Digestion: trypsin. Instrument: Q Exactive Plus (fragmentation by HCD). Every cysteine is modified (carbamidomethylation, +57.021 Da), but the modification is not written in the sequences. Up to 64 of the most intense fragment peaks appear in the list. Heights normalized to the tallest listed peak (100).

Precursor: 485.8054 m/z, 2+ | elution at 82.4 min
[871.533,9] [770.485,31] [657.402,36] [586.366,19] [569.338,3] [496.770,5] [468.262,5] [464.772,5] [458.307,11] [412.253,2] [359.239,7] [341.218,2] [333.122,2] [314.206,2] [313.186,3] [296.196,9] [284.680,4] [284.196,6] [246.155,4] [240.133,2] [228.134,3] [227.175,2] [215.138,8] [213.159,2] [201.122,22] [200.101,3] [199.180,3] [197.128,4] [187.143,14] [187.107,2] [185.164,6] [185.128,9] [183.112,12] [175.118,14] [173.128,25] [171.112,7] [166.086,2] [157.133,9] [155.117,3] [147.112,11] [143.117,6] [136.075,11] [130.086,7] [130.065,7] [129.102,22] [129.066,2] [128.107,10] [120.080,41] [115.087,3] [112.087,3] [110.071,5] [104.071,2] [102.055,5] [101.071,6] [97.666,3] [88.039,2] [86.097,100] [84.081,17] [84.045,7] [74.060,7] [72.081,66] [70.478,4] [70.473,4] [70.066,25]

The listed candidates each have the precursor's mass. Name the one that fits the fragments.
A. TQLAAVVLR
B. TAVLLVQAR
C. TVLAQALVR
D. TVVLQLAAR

Answer: C

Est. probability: 99%
Peak assignments: imm. V at 72.081, a(1) at 74.060, imm. Q-NH3 at 84.045, imm. L/I at 86.097, imm. Q at 101.071, imm. R-NH3 at 112.087, int. LA-CO at 157.133, a(2) at 173.128, y(1) at 175.118, b(2)-H2O at 183.112, int. LA at 185.128, int. VL-CO at 185.164, int. AQ at 200.101, b(2) at 201.122, int. VL at 213.159, int. VLA at 284.196, b(3)-H2O at 296.196, int. LAQ at 313.186, b(3) at 314.206, int. VLAQ at 412.253, y(4) at 458.307, y(5)-NH3 at 569.338, y(5) at 586.366, y(6) at 657.402, y(7) at 770.485